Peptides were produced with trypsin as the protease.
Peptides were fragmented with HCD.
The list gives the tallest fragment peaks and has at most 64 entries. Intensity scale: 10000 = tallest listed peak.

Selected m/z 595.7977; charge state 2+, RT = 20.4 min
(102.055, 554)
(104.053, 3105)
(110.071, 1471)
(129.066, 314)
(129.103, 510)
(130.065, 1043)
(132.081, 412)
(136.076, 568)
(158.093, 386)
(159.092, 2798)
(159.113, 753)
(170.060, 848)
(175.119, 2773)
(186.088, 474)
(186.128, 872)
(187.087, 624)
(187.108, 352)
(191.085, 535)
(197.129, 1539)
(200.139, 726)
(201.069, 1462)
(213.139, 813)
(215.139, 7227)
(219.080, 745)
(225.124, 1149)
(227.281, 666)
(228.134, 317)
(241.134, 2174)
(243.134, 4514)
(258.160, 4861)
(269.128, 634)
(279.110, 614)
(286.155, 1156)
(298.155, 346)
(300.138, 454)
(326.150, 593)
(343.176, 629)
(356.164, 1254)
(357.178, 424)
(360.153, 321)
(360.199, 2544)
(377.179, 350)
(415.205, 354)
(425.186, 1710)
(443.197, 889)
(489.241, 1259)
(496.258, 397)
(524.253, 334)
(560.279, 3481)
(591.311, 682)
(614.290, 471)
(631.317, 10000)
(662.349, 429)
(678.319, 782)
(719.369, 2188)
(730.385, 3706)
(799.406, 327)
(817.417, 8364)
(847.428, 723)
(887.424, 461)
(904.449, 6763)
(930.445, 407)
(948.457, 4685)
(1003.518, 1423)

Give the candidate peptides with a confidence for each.
ELMSVAAEGQR
Confidence: very strong
Other possibilities: none close

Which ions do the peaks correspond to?
102.055 a1, 104.053 imm(M), 158.093 y1-NH3, 159.113 int(SV-CO), 175.119 y1, 186.088 int(GQ), 187.108 int(SV), 191.085 int(MS-CO), 201.069 int(MS-H2O), 215.139 a2, 219.080 int(MS), 225.124 b2-H2O, 243.134 b2, 286.155 y2-NH3, 343.176 y3-NH3, 356.164 b3-H2O, 360.199 y3, 443.197 b4-H2O, 489.241 y4, 560.279 b5, 614.290 y6-NH3, 631.317 b6, 730.385 y7, 799.406 y8-H2O, 817.417 y8, 930.445 y9-H2O, 948.457 y9

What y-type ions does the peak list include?
y1, y3, y4, y7, y8 and y9.

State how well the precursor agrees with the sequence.
A theoretical m/z of 595.7953 puts the error at +4.0 ppm.